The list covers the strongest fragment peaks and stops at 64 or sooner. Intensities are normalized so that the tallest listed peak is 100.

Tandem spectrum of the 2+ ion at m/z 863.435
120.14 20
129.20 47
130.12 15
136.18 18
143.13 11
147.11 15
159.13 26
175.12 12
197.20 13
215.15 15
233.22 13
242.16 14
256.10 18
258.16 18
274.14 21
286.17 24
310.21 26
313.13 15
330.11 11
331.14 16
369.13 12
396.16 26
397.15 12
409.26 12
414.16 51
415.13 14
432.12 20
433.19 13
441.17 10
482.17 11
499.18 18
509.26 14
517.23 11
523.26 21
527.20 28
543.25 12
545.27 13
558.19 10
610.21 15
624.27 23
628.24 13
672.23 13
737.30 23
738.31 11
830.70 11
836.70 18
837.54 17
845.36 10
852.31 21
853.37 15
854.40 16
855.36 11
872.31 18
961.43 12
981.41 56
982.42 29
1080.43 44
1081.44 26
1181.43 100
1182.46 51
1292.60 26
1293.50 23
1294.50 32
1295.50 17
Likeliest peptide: TGDGTITVEDLTNVYK [very strong, 99%]
Mods: none
Elemental formula: C74H120N18O29
Matched intensity: 64%
Bond coverage: 14 of 15
From protein: EF-hand domain-containing protein (A0A913YI27)
Protein positions: 371-386
Protein's organism: Exaiptasia diaphana
Stretches of unproven order: T1-G2
What each peak is: {"129.20": "y1-H2O+", "136.18": "Y immonium", "147.11": "y1+", "159.13": "b2+", "256.10": "b3-H2O+", "274.14": "b3+", "310.21": "y2+", "313.13": "b4-H2O+", "331.14": "b4+", "409.26": "y3+", "414.16": "b5-H2O+", "415.13": "b5-H2O+ iso1", "432.12": "b5+", "517.23": "a6+", "523.26": "y4+", "527.20": "b6-H2O+", "545.27": "b6+", "624.27": "y5+", "628.24": "b7-H2O+", "737.30": "y6+", "738.31": "y6+ iso1", "852.31": "y7+", "853.37": "y7+ iso1", "854.40": "precursor-H2O++", "981.41": "y8+", "982.42": "y8+ iso1", "1080.43": "y9+", "1081.44": "y9+ iso1", "1181.43": "y10+", "1182.46": "y10+ iso1", "1294.50": "y11+", "1295.50": "y11+ iso1"}

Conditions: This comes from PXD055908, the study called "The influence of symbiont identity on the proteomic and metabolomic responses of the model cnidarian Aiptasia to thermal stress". Species of origin: Exaiptasia diaphana. Conditions of this sample: material: host tissue fraction (symbionts removed). The proteins underwent trypsin digestion. Mass spectrometer Orbitrap Fusion Lumos, fragmentation HCD. Fragment tolerance: 0.5 m/z.